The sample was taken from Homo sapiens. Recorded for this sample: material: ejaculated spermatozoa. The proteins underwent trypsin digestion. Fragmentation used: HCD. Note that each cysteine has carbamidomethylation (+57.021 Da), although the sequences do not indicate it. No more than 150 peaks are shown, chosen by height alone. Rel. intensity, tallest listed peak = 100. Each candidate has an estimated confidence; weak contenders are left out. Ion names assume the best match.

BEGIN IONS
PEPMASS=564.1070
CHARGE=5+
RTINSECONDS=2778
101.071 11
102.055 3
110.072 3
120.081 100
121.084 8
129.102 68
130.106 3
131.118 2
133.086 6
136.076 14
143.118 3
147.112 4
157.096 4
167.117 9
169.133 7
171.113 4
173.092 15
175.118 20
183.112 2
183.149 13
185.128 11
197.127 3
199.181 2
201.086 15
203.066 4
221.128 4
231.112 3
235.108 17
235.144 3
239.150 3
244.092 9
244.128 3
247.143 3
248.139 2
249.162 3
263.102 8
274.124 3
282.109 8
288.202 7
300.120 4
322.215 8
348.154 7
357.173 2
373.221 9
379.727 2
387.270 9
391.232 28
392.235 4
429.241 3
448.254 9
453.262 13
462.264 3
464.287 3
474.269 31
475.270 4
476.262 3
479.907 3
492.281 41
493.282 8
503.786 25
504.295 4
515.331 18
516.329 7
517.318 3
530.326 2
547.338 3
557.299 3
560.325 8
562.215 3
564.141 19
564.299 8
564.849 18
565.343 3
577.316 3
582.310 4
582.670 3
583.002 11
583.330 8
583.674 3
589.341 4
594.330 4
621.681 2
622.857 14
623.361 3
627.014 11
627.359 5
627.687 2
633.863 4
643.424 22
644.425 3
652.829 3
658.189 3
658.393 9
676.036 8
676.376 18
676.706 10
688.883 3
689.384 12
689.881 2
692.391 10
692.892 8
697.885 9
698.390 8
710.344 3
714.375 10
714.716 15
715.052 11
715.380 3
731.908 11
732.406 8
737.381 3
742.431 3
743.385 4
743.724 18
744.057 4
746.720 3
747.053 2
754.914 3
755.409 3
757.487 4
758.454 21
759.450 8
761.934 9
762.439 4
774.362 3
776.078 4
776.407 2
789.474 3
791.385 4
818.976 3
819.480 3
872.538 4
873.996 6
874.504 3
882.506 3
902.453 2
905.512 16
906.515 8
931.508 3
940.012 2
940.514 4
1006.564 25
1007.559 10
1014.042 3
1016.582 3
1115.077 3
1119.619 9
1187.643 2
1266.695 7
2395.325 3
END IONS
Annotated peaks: 175.118 y1, 288.202 y2, 387.270 y3, 515.331 y4, 643.424 y5, 322.215 y5 2+, 758.454 y6, 379.727 y6 2+, 905.512 y7, 453.262 y7 2+, 1006.564 y8, 503.786 y8 2+, 560.325 y9 2+, 1266.695 y10, 633.863 y10 2+, 697.885 y11 2+, 761.934 y12 2+, 882.506 y14 2+, 940.012 y15 2+, 627.014 y15 3+, 676.036 y16 3+, 714.375 y17 3+, 743.385 y18 3+, 391.232 b3, 492.281 b4, 589.341 b5, 676.376 b6, 791.385 b7, 688.883 y11-H2O 2+, 689.384 y11-NH3 2+, 873.996 y14-NH3 2+, 931.508 y15-NH3 2+, 373.221 b3-H2O, 474.269 b4-H2O, 774.362 b7-NH3, 464.287 a4, 203.066 int(SD), 235.108 int(DF-CO), 244.092 int(DQ), 244.128 int(DK), 263.102 int(DF), 282.109 int(PSD-H2O), 300.120 int(PSD), 357.173 int(DQL), 562.215 int(PSDFD), 101.071 immonium Q, 120.081 immonium F, 136.076 immonium Y, 121.084 immonium F iso1, 392.235 b3 iso1, 475.270 b4-H2O iso1, 493.282 b4 iso1, 516.329 y4 iso1, 644.425 y5 iso1, 689.881 y11-NH3 2+ iso1, 698.390 y11 2+ iso1, 762.439 y12 2+ iso1, 874.504 y14-NH3 2+ iso1, 906.515 y7 iso1, 940.514 y15 2+ iso1, 1007.559 y8 iso1
Peptide matches: {"KYVTPSDFDQLKQFLTFDKQVLR": "very high, 99%"}
Theoretical neutral mass: 2815.4909 Da; Mass error: +2.7 ppm; Explained intensity: 56%; Cleavages seen: 19 of 22; Organism: Homo sapiens; Measured neutral mass: 2815.499 Da